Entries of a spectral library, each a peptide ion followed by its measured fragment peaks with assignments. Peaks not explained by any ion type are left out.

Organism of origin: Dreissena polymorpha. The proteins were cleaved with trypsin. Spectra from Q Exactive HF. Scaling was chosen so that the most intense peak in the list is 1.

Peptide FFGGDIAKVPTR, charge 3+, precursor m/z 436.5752
120.081 / 1.000 "imm(F)"
158.092 / 0.020 "y(1)-NH3"
175.119 / 0.086 "y(1)"
200.140 / 0.033 "internal-AK"
205.097 / 0.024 "internal-FG"
230.076 / 0.077 "internal-GGD"
267.149 / 0.140 "a(2)"
343.163 / 0.025 "internal-GGDI"
356.193 / 0.035 "y(3)-NH3"
373.219 / 0.161 "y(3)"
377.145 / 0.046 "internal-FGGD"
472.288 / 0.119 "y(4)"
507.290 / 0.109 "y(10)^2"
580.827 / 0.042 "y(11)^2"
600.384 / 0.140 "y(5)"
671.419 / 0.222 "y(6)"
784.498 / 0.027 "y(7)"
1013.577 / 0.012 "y(10)"
Est. probability: 99%

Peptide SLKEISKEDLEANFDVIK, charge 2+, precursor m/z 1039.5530
147.113 / 0.261 "y(1)"
173.128 / 0.225 "a(2)"
240.134 / 0.157 "internal-KE-H2O"
242.184 / 0.054 "y(2)-H2O"
258.147 / 0.056 "internal-KE"
260.196 / 0.386 "y(2)"
262.121 / 0.043 "internal-NF"
329.218 / 0.191 "b(3)"
359.265 / 0.218 "y(3)"
371.230 / 0.203 "internal-LKE"
377.145 / 0.066 "internal-NFD"
440.251 / 0.295 "b(4)-H2O"
458.260 / 1.000 "b(4)"
474.292 / 0.072 "y(4)"
543.350 / 0.144 "a(5)"
553.335 / 0.053 "b(5)-H2O"
571.344 / 0.441 "b(5)"
621.360 / 0.081 "y(5)"
658.375 / 0.188 "b(6)"
672.354 / 0.047 "b(12)^2"
718.371 / 0.053 "y(6)-NH3"
735.402 / 0.060 "y(6)"
786.470 / 0.053 "b(7)"
806.449 / 0.327 "y(7)"
851.908 / 0.062 "b(15)-NH3^2"
860.427 / 0.331 "b(15)^2"
909.949 / 0.082 "b(16)^2"
915.521 / 0.059 "b(8)"
935.487 / 0.078 "y(8)"
939.496 / 0.149 "y(16)^2"
1030.540 / 0.354 "b(9)"
1048.568 / 0.209 "y(9)"
1143.617 / 0.155 "b(10)"
1163.599 / 0.263 "y(10)"
1272.653 / 0.251 "b(11)"
1274.625 / 0.081 "y(11)-H2O"
1292.640 / 0.415 "y(11)"
1343.706 / 0.080 "b(12)"
1420.734 / 0.296 "y(12)"
1507.770 / 0.766 "y(13)"
1620.850 / 0.295 "y(14)"
1719.859 / 0.230 "b(15)"
1731.898 / 0.061 "y(15)-H2O"
1749.881 / 0.082 "y(15)"
1750.894 / 0.138 "y(15) isotope"
1818.907 / 0.078 "b(16)"
Est. probability: 99%

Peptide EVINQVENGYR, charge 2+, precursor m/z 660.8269
101.071 / 0.163 "imm(Q)"
102.055 / 0.176 "a(1)"
112.087 / 0.080 "imm(R-NH3)"
136.076 / 0.278 "imm(Y)"
158.093 / 0.073 "y(1)-NH3"
175.119 / 0.792 "y(1)"
201.123 / 1.000 "a(2)"
211.107 / 0.185 "b(2)-H2O"
229.119 / 0.531 "b(2)"
338.181 / 0.055 "y(2)"
356.191 / 0.061 "internal-INQ"
395.205 / 0.051 "y(3)"
509.246 / 0.273 "y(4)"
620.281 / 0.062 "y(5)-H2O"
638.288 / 0.519 "y(5)"
652.314 / 0.086 "parent-NH3^2"
737.360 / 0.532 "y(6)"
847.401 / 0.056 "y(7)-H2O"
848.388 / 0.079 "y(7)-NH3"
865.415 / 0.248 "y(7)"
962.439 / 0.163 "y(8)-NH3"
979.457 / 0.664 "y(8)"
1092.536 / 0.361 "y(9)"
Est. probability: 90%